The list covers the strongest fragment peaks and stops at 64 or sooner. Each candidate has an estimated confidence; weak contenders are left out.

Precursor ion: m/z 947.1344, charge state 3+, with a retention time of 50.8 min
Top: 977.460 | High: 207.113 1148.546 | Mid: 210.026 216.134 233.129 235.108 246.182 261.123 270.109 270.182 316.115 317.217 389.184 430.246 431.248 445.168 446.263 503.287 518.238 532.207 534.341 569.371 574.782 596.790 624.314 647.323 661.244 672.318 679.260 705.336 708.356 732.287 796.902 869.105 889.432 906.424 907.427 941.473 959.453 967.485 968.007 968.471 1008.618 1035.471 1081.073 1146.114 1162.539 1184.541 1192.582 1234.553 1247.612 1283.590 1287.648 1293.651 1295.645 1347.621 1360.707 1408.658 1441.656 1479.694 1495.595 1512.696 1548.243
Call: SFADEEKVELVLADTSKPGDFDEAVK
P(correct): 99%
Error: +0.1 ppm | Backbone bonds with an ion: 15 of 25 | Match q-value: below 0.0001 | Protein: NAD(P)-binding domain-containing protein (FUG_LOCUS452749, A0A2H3GBE9) | Residues: 59-84 | Precursor neutral mass: 2838.381 Da | Order taken from the database: S1-F2, A3-E6, K7-V8, S16-K17, P18-D20, F21-D22, V25-K26
Marked peaks:
a2 207.113
SK internal 216.134
b2 235.108
y2 246.182
PGD internal 270.109
ADE internal 316.115
y3 317.217
y4 446.263
b9^2 518.238
b5-18 532.207
b10^2 574.782
y11^2 596.790
b11^2 624.314
y12^2 647.323
b6-18 661.244
b6 679.260
y6 708.356
y15^2 796.902
y24^3 869.105
b8 906.424
b8 isotope 907.427
parent-17^3 941.473
y9-18 959.453
y18^2 967.485
y9 977.460
b9 1035.471
y20^2 1081.073
b10 1148.546
y11 1192.582
b11 1247.612
y12 1293.651
b12 1360.707
y13 1408.658
y14 1479.694

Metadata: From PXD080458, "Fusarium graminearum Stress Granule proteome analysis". The sample originates from Fusarium graminearum. Experimental condition: extract: stress granule-enriched fraction. Proteins were digested with trypsin. Instrument: Q Exactive.